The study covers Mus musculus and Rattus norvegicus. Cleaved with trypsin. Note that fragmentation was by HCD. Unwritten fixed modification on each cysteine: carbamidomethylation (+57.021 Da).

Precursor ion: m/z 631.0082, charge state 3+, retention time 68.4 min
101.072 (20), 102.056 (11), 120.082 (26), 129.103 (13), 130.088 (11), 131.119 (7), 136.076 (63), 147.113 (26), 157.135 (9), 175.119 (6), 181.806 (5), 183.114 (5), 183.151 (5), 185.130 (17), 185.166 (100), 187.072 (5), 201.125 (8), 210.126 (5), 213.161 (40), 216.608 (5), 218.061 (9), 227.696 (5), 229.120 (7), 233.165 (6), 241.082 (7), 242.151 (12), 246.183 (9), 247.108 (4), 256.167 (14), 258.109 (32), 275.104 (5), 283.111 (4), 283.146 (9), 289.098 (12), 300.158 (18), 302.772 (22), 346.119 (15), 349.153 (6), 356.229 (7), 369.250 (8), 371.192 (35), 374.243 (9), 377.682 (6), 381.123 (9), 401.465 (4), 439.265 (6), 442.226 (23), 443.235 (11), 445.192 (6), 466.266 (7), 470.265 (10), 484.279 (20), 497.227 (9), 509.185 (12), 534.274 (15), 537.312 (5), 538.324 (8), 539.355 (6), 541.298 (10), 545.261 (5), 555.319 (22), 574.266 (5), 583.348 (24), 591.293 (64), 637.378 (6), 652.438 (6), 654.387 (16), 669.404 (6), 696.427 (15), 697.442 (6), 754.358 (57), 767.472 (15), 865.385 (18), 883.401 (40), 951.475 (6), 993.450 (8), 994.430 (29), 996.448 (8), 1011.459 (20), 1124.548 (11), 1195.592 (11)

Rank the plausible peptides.
- LVLDAALALQEYGCQVK (high, 99%)

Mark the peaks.
147.113  y1
246.183  y2
374.243  y3
534.274  y4
591.293  y5
754.358  y6
377.682  y6²⁺
883.401  y7
1011.459  y8
1124.548  y9
1195.592  y10
213.161  b2
583.348  b6
696.427  b7
767.472  b8
129.103  y1-H2O
130.088  y1-NH3
356.229  y3-H2O
574.266  y5-NH3
865.385  y7-H2O
993.450  y8-H2O
994.430  y8-NH3
497.227  y8-H2O²⁺
185.166  a2
157.135  int AL-CO
185.130  int AL
187.072  int DA
201.125  int LD-CO
218.061  int GC
229.120  int LD
242.151  int LQ
256.167  int AAL
258.109  int QE
289.098  int CQ
300.158  int LDA
346.119  int GCQ
369.250  int ALAL
371.192  int LQE
381.123  int YGC
445.192  int GCQV
509.185  int YGCQ
101.072  Imm-Q
102.056  Imm-E
136.076  Imm-Y

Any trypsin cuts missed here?
Zero missed sites.